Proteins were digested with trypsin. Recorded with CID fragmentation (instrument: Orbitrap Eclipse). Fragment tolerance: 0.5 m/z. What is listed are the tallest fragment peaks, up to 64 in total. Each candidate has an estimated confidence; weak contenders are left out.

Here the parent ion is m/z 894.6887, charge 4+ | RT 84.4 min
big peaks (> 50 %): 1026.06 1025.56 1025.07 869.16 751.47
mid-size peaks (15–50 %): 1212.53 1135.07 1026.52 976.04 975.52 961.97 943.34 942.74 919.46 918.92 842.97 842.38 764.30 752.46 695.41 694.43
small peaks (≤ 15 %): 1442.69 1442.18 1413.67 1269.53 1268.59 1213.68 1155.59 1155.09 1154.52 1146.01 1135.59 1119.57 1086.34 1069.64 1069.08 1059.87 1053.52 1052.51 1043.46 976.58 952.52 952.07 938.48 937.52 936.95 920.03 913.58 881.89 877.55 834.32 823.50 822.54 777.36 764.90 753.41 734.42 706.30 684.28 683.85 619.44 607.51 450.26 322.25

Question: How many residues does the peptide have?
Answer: 30 amino acid residues.

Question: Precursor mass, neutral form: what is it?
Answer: Subtract 1.00728 from the m/z and multiply the result by 4: 3574.726 Da.

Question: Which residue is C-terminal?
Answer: It is arginine (R).

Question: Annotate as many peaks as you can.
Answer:
| m/z | ion |
|---|---|
| 322.25 | y2 |
| 450.26 | y3 |
| 694.43 | y5 |
| 695.41 | y5 isotope |
| 734.42 | y6-NH3 |
| 751.47 | y6 |
| 752.46 | y6 isotope |
| 822.54 | y7 |
| 918.92 | b14++ |
| 937.52 | y8 |
| 938.48 | y8 isotope |
| 975.52 | b15++ |
| 1025.07 | b16++ |
| 1052.51 | y9 |
| 1053.52 | y9 isotope |
| 1119.57 | b18++ |
| 1135.59 | y10-H2O |
| 1154.52 | b19++ |
| 1212.53 | b8 or b20++ |
| 1268.59 | y11 |
| 1413.67 | b24++ |
| 1442.18 | b25++ |

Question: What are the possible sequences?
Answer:
* [TMTpro]-TDITYANEPGAHYVLVSTADTDDAGPFQFR (0.98)

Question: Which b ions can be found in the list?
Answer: b14, b15, b16, b18, b19, b24 and b25.